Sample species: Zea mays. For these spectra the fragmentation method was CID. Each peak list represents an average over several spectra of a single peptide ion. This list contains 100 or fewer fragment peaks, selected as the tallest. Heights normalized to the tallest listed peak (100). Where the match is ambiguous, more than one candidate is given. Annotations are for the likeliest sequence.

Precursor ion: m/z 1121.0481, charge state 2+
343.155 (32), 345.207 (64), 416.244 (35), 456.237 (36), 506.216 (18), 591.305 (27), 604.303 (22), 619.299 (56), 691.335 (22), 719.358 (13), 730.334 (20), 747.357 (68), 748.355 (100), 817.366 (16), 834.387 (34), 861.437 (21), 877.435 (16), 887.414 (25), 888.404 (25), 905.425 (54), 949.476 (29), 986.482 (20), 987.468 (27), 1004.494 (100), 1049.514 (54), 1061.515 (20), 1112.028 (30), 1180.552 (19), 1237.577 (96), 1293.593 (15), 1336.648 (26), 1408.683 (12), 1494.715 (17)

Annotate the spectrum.
345.207 y3; 416.244 y4; 604.303 y6; 691.335 y7; 748.355 y8; 861.437 y9; 1049.514 y11; 1180.552 y12; 1237.577 y13; 1336.648 y14; 1494.715 y16; 343.155 b3; 456.237 b4; 619.299 b5; 747.357 b6; 834.387 b7; 905.425 b8; 1004.494 b9; 1061.515 b10; 1293.593 b12; 730.334 b6-NH3; 817.366 b7-NH3; 887.414 b8-H2O; 888.404 b8-NH3; 986.482 b9-H2O; 987.468 b9-NH3; 591.305 a5; 719.358 a6; 877.435 a8; 1112.028 precursor-H2O(2+); 506.216 internal NDLY

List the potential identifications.
LNDLYQSAVGMTSLGSGMAPTK
Certainty: secure
Competing matches: n/a

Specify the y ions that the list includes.
y3, y4, y6, y7, y8, y9, y11, y12, y13, y14 and y16.

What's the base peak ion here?
The peak at m/z 1004.494 comes from b9, that is, the first 9 residues (LNDLYQSAV), charge 1+.